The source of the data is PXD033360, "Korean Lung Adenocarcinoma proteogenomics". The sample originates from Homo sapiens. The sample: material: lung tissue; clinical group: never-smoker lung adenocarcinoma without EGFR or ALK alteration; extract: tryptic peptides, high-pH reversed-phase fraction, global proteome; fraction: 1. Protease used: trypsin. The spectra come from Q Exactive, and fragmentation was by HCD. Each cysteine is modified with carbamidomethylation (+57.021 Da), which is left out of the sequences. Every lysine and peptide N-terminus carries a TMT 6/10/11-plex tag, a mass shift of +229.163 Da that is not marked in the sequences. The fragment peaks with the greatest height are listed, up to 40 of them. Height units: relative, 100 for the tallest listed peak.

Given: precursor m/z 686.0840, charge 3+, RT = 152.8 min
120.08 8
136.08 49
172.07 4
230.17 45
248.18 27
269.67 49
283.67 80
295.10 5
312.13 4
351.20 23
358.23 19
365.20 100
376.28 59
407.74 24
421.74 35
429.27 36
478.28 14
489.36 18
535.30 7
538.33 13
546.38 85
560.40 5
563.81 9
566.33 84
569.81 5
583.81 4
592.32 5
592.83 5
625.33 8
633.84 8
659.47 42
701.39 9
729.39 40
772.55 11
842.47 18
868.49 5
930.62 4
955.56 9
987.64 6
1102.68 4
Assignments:
376.28 y1
489.36 y2
546.38 y3
659.47 y4
772.55 y5
930.62 y7
987.64 y8
358.23 b1
429.27 b2
566.33 b3
283.67 b3++
729.39 b4
365.20 b4++
842.47 b5
421.74 b5++
955.56 b6
478.28 b6++
535.30 b7++
563.81 b8++
592.32 b9++
583.81 b9-NH3++
633.84 b10-H2O++
538.33 a3
701.39 a4
172.07 internal NG
136.08 imm(Y)
230.17 intact tag
592.83 b9++ M+1
Peptide: QAHYILNGGTLLGLK
Estimated probability: 0.99
Mods: only the fixed ones | Elemental formula: C89[13C]8H160N22[15N]2O24 | Precursor mass error: +2.7 ppm | Cleavages seen: 14 of 14 | Organism: Homo sapiens | Precursor neutral mass: 2055.230 Da | Peptide ends: one end was not made by the enzyme